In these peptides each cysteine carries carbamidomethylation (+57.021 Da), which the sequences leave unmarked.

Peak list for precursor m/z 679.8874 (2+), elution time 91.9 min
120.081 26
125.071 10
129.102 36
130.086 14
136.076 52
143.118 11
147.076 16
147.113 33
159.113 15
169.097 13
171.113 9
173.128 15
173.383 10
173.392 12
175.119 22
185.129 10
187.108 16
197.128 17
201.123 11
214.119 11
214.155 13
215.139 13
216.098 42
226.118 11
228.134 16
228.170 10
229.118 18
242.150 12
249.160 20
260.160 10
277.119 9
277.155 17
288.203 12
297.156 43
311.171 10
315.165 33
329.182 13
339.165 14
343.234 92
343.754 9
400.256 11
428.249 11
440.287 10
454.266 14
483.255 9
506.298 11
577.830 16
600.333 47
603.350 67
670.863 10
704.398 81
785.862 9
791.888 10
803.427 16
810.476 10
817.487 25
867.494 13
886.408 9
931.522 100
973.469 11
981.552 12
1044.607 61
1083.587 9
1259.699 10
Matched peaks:
147.113: y1 +K
343.234: y3 +PV
506.298: y4 +Y
603.350: y5 +P
704.398: y6 +T
817.487: y7 +I
931.522: y8 +N
1044.607: y9 +I
1259.699: y11 +SQ
187.108: b2 +VS
315.165: b3 +Q
428.249: b4 +I
129.102: y1-H2O
130.086: y1-NH3
228.170: y2-H2O
577.830: y10-H2O++
169.097: b2-H2O
297.156: b3-H2O
159.113: a2
400.256: a4
197.128: int. PV
214.155: int. QI-CO
215.139: int. IT
216.098: int. SQ
228.134: int. IN
242.150: int. QI
311.171: int. SQI-H2O
329.182: int. SQI
136.076: imm. Y
Top hit: VSQINITPYPVK, very high
Molecular formula: C63H103N15O18
Cleavages seen: 10 of 11
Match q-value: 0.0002
Neutral mass: 1357.760 Da
Order not shown by the fragments: P10-V11

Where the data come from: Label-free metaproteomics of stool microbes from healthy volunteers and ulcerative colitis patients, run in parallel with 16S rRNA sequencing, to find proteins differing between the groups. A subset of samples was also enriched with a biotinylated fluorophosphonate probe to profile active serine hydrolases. Proteins were proteolysed with trypsin. These are HCD spectra acquired on Orbitrap Fusion.